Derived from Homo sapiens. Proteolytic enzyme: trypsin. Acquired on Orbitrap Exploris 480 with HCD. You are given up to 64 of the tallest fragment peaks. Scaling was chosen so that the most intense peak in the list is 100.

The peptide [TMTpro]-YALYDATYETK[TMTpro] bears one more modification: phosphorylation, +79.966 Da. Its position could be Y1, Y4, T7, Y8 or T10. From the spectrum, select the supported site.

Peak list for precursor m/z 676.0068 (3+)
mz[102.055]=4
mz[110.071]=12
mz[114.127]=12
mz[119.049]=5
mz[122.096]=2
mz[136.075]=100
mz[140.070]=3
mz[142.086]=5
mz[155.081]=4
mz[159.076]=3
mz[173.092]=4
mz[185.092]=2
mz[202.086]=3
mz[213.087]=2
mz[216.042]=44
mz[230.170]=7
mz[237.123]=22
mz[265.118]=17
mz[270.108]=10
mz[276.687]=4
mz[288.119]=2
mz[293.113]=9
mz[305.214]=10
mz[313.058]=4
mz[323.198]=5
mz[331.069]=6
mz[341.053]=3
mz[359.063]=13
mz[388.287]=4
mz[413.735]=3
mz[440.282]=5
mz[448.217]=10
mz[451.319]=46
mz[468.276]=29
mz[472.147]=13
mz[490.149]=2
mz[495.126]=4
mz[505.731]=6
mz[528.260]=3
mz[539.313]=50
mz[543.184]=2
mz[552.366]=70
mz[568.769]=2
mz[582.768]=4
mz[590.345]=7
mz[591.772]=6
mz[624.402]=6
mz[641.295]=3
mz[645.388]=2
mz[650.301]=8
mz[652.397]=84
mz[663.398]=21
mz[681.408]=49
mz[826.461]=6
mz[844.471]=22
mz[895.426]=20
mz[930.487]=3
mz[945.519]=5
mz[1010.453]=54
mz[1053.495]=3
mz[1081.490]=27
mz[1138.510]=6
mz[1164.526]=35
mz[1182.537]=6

A modification at Y4 accounts for b1 at 468.276, b2 at 539.313 and b3 at 652.397, whereas one at Y1 does not. Y4 fits b4 at 895.426, b5 at 1010.453 and b6 at 1081.490; the alternative, T7, fails to. Y4 fits y4 at 844.471, b5 at 1010.453 and b6 at 1081.490; the alternative, Y8, fails to. Site assignment: Y4 ([TMTpro]-YALY[Phospho]DATYETK[TMTpro]).

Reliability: confident
Assignments: 451.32 = y1, 552.37 = y2, 276.69 = y2 2+, 681.41 = y3, 844.47 = y4, 945.52 = y5, 468.28 = b1, 539.31 = b2, 652.40 = b3, 895.43 = b4, 1010.45 = b5, 1081.49 = b6, 1182.54 = b7, 663.40 = y3-H2O, 826.46 = y4-H2O, 413.74 = y4-H2O 2+, 1164.53 = b7-H2O, 440.28 = a1, 624.40 = a3, 1053.50 = a6, 155.08 = int. AT-H2O, 173.09 = int. AT, 237.12 = int. TY-CO, 265.12 = int. TY, 270.11 = int. DAT-H2O, 288.12 = int. DAT, 293.11 = int. YE, 331.07 = int. Y[Phospho]D-CO, 359.06 = int. Y[Phospho]D, 472.15 = int. LY[Phospho]D, 543.18 = int. ALY[Phospho]D, 102.06 = E immonium, 136.08 = Y immonium, 216.04 = Y(ph) immonium, 305.21 = whole tag